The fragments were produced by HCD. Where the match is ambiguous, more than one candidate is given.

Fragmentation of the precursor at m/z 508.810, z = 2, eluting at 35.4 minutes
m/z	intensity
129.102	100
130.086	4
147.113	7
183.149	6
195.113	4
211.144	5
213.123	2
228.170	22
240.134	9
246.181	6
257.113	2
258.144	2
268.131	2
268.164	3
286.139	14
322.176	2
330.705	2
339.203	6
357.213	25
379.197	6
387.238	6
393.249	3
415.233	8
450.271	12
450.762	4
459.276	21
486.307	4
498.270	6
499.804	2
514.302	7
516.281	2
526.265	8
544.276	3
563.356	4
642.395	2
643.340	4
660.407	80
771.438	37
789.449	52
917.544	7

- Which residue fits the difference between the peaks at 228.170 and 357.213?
  Peak-to-peak difference 129.043; matches glutamate (E), residue mass 129.043.

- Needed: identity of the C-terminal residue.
  Residue: lysine (K).

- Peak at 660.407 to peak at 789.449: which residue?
  The residue matching the gap of 129.042 is glutamate (E), residue mass 129.043.

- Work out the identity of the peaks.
  147.113: y1 +K
246.181: y2 +V
393.249: y3 +F
450.271: y4 +G
563.356: y5 +L
660.407: y6 +P
330.705: y6++
789.449: y7 +E
917.544: y8 +K
459.276: y8++
228.170: b2 +VK
357.213: b3 +E
771.438: b7
129.102: y1-H2O
130.086: y1-NH3
450.762: y8-NH3++
211.144: b2-NH3
339.203: b3-H2O
499.804: parent-H2O++
240.134: internal KE-H2O
258.144: internal KE
268.164: internal PLG
415.233: internal PLGF
514.302: internal PLGFV

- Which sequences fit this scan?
  VKEPLGFVK - 99%

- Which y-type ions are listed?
  y1, y2, y3, y4, y5, y6, y7 and y8.

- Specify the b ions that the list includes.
  b2, b3 and b7.